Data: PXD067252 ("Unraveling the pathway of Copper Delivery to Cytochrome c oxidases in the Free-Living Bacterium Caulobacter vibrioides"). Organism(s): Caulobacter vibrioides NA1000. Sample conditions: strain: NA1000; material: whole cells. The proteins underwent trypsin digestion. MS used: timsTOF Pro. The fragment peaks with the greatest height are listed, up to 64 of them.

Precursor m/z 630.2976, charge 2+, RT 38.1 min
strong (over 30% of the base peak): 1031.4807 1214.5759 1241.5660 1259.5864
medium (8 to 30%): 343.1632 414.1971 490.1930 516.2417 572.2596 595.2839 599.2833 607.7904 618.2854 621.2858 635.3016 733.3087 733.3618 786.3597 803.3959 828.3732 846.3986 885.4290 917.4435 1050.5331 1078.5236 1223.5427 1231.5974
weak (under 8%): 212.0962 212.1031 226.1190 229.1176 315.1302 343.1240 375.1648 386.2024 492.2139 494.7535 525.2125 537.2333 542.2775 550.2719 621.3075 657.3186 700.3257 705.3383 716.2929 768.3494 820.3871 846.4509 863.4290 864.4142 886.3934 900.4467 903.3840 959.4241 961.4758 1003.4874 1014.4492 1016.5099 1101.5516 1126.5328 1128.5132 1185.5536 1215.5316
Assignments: 542.2775 b5, 621.3075 parent-H2O^2, 700.3257 y6-H2O, 828.3732 y7-H2O, 846.3986 y7, 917.4435 y8, 1014.4492 b9
Suggested sequence: RDAAQDEDLAR 30%; else LQ[+0.9840]GAGVQDEDAR 15%